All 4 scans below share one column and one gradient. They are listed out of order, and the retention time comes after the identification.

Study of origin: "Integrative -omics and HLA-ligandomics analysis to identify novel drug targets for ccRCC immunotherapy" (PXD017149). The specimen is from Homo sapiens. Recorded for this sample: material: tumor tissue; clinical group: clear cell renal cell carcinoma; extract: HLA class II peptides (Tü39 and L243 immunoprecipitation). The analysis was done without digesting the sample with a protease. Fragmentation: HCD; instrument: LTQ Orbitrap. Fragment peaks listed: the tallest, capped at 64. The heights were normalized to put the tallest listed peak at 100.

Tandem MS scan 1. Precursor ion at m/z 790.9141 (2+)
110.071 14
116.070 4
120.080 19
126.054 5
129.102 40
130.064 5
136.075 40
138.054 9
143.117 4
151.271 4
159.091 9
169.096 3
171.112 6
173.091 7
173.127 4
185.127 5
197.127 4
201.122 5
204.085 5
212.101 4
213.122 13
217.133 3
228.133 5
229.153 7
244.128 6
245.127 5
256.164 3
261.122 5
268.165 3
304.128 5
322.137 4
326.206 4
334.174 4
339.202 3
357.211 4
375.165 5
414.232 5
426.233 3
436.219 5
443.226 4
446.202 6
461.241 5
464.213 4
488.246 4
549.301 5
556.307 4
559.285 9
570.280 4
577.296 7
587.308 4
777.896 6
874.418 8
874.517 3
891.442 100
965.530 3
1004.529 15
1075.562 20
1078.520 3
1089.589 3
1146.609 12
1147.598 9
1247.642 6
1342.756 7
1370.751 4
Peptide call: LGYTAAIPFWRNTA (very high, 99%)
Ion assignments:
- 461.241: y4
- 891.442: y7
- 1004.529: y8
- 1075.562: y9
- 1146.609: y10
- 1247.642: y11
- 171.112: b2
- 334.174: b3
- 577.296: b6
- 173.091: y2-H2O
- 874.418: y7-NH3
- 488.246: b5-H2O
- 559.285: b6-H2O
- 143.117: a2
- 549.301: a6
- 185.127: internal AI
- 217.133: internal PF-CO
- 244.128: internal TAA
- 245.127: internal PF
- 256.164: internal AAI
- 304.128: internal GYT-H2O
- 322.137: internal GYT
- 357.211: internal TAAI
- 587.308: internal PFWR
- 120.080: imm. F
- 136.075: imm. Y
- 159.091: imm. W
RT (min): 71.4

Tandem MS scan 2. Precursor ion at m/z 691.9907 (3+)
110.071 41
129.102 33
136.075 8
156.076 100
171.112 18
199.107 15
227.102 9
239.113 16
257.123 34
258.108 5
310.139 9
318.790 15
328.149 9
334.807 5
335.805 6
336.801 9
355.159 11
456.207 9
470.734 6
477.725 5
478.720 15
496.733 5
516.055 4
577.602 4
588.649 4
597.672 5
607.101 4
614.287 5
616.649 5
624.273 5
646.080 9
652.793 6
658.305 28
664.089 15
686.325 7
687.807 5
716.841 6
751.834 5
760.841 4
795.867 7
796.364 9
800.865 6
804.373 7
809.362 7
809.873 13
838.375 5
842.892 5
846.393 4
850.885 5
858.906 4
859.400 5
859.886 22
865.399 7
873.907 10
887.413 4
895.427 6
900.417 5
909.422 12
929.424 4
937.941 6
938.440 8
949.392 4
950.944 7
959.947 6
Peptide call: TPEQWKSHRSYSCQVTH (very high, 99%)
Ion assignments:
- 156.076: y1
- 257.123: y2
- 652.793: y11²⁺
- 716.841: y12²⁺
- 809.873: y13²⁺
- 873.907: y14²⁺
- 938.440: y15²⁺
- 658.305: y16³⁺
- 199.107: b2
- 328.149: b3
- 456.207: b4
- 795.867: b13²⁺
- 859.886: b14²⁺
- 909.422: b15²⁺
- 959.947: b16²⁺
- 239.113: y2-H2O
- 800.865: y13-H2O²⁺
- 865.399: y14-NH3²⁺
- 929.424: y15-H2O²⁺
- 310.139: b3-H2O
- 624.273: b5-H2O
- 850.885: b14-H2O²⁺
- 900.417: b15-H2O²⁺
- 950.944: b16-H2O²⁺
- 171.112: a2
- 227.102: internal PE
- 258.108: internal EQ
- 355.159: internal PEQ
- 110.071: imm. H
- 136.075: imm. Y
- 796.364: b13²⁺ M+1
RT (min): 24.4

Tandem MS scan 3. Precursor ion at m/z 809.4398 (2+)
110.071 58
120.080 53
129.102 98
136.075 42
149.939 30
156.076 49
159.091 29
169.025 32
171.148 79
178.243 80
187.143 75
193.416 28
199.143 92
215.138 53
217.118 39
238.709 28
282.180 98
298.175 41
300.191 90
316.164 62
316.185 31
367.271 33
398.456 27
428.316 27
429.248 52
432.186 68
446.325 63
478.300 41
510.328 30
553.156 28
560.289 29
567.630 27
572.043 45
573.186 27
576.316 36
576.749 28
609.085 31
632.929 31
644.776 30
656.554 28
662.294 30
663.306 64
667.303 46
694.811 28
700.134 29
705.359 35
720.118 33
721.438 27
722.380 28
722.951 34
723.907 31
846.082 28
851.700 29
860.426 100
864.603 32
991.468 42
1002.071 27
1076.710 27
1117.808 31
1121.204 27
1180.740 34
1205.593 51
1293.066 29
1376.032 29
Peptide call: VVTITIMPAFIFEH (very high, 99%)
Ion assignments:
- 156.076: y1
- 432.186: y3
- 860.426: y7
- 991.468: y8
- 1205.593: y10
- 199.143: b2
- 300.191: b3
- 282.180: b3-H2O
- 171.148: a2
- 298.175: internal TIT-H2O
- 316.164: internal PAF
- 316.185: internal TIT
- 429.248: internal PAFI
- 576.316: internal PAFIF
- 705.359: internal PAFIFE
- 110.071: imm. H
- 120.080: imm. F
RT (min): 92.7

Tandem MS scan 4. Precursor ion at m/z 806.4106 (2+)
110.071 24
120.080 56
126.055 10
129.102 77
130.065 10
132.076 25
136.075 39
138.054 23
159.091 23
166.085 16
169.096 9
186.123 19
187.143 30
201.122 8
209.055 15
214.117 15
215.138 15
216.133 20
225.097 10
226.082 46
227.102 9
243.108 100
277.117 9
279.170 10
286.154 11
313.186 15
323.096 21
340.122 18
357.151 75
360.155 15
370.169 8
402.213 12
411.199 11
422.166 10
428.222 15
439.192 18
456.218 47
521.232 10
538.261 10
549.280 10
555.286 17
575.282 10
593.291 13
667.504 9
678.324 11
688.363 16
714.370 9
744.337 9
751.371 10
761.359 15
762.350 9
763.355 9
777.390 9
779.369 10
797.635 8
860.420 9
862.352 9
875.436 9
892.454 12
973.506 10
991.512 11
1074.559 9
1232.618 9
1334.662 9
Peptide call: NQNVVWSKFETIF (very high, 99%)
Ion assignments:
- 166.085: y1
- 279.170: y2
- 243.108: b2
- 357.151: b3
- 456.218: b4
- 555.286: b5
- 225.097: b2-H2O
- 226.082: b2-NH3
- 340.122: b3-NH3
- 439.192: b4-NH3
- 538.261: b5-NH3
- 428.222: a4
- 313.186: internal NVV
- 402.213: internal WSK
- 549.280: internal WSKF
- 120.080: imm. F
- 159.091: imm. W
RT (min): 79.2